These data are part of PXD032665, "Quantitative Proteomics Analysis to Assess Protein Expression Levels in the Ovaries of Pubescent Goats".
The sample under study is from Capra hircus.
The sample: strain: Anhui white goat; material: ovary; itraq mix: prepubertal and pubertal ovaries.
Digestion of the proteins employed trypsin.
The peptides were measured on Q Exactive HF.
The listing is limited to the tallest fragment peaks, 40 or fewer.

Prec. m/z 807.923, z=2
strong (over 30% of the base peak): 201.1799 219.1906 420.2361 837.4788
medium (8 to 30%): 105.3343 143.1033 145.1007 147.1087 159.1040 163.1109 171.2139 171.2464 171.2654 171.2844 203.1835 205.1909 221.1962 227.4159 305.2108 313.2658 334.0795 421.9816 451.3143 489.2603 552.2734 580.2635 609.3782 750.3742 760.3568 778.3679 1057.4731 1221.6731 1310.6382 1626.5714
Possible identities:
* (+304.21)-DC(+57.02)PTPMGTK(+304.21), 0.95
Modified residues: an iTRAQ 8-plex tag on the N-terminus, carbamidomethylation on C2 and an iTRAQ 8-plex tag on K9
Explained intensity: 42%
Cleavages seen: 5 of 8
Neutral mass: 1613.831 Da
Residues whose order the peaks leave open: P3-T4, P5-M6, G7-T8
Peaks accounted for:
- y1+, 451.3143
- y3+, 609.3782
- y5+, 837.4788
- b1+, 420.2361
- b2+, 580.2635
- b4+, 778.3679
- b4-H2O+, 760.3568
- a2+, 552.2734
- a4+, 750.3742
- whole tag, 305.2108